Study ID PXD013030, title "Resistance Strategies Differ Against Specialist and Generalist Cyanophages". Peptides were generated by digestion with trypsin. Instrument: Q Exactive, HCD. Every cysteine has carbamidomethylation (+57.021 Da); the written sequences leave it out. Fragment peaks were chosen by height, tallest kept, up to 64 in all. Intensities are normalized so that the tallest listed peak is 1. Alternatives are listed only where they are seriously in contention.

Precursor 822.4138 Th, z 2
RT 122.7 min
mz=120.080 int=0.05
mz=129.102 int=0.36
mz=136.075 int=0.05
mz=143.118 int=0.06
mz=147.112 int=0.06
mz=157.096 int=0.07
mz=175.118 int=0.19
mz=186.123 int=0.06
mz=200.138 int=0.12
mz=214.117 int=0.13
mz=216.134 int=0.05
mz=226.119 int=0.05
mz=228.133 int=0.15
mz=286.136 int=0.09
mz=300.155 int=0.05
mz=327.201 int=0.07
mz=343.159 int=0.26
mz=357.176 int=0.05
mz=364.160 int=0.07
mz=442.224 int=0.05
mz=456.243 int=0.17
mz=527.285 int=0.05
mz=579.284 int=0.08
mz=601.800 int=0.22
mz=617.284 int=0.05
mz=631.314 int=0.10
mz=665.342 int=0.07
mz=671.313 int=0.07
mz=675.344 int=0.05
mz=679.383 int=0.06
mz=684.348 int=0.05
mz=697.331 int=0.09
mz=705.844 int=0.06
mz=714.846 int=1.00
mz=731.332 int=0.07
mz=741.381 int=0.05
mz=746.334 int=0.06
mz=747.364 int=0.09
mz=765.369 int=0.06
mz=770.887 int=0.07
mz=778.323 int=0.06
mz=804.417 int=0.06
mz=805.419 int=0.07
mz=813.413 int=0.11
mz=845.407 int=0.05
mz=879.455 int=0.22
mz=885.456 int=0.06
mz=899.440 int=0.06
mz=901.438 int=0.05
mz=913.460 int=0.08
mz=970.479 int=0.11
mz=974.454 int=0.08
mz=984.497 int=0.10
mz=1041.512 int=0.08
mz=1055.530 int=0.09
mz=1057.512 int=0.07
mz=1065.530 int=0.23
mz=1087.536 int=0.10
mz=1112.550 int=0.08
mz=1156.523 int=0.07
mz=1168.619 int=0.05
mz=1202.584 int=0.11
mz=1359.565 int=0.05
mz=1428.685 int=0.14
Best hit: SKPEHWAEIYVER (confidence 99%)
Formula: C75H110N20O22; Precursor mass error: +1.6 ppm; Bonds covered: 6 of 12; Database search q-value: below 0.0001; Neutral mass: 1642.813 Da; Stretches of unproven order: S1-K2, P3-E4, A7-E8, I9-E12
Peak assignments: 136.08 imm Y | 175.12 y1 | 216.13 b2 | 364.16 PEH internal | 442.22 b4 | 579.28 b5 | 601.80 y9 2+ | 679.38 y5 | 705.84 y11-H2O 2+ | 714.85 y11 2+ | 765.37 b6 | 813.41 precursor-H2O 2+ | 879.46 y7 | 1065.53 y8 | 1202.58 y9 | 1428.69 y11